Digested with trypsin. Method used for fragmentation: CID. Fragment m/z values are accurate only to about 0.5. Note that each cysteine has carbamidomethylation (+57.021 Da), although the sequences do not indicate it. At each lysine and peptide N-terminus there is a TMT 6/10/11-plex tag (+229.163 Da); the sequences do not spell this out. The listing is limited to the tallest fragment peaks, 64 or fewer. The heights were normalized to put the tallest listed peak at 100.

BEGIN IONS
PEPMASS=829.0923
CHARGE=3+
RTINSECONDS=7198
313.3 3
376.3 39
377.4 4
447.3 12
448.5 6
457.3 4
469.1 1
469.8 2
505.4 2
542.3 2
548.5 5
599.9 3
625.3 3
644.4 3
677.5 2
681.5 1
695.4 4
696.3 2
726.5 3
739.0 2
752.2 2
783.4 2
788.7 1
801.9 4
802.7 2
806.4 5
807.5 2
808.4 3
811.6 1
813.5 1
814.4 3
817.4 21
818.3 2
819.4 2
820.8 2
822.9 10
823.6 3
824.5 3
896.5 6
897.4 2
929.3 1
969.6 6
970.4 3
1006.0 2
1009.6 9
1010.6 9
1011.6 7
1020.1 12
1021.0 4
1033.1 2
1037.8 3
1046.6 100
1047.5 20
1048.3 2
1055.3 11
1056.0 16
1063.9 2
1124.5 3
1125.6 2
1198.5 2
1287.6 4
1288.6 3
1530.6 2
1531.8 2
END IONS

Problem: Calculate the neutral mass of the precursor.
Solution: Mass (neutral) 2484.255 Da, computed as (m/z − 1.00728) × 3.

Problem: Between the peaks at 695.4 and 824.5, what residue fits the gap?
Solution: For a gap of 129.1, the match is glutamate (E), with residue mass 129.0.

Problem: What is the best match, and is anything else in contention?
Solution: LNPATGLIDYDQMEM[Oxidation]TAK
Certainty: 98%

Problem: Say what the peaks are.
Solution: y1 = 376.3, y1 isotope = 377.4, y2 = 447.3, b2 = 457.3, y7++ = 542.3, y8++ = 599.9, b4 = 625.3, b10++ = 644.4, y4 = 695.4, y4 isotope = 696.3, b5 = 726.5, y10++ = 739.0, b6 = 783.4, y5-H2O = 806.4, y5-H2O isotope = 807.5, y5 = 824.5, b7 = 896.5, b7 isotope = 897.4, b15++ = 969.6, y16-H2O++ = 1006.0, b8 = 1009.6, b16++ = 1020.1, b17-H2O++ = 1046.6, b17++ = 1055.3, b10 = 1287.6, b10 isotope = 1288.6

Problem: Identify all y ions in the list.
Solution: y1, y2, y4, y5, y7, y8 and y10.

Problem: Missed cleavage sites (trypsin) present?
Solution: No missed cleavages.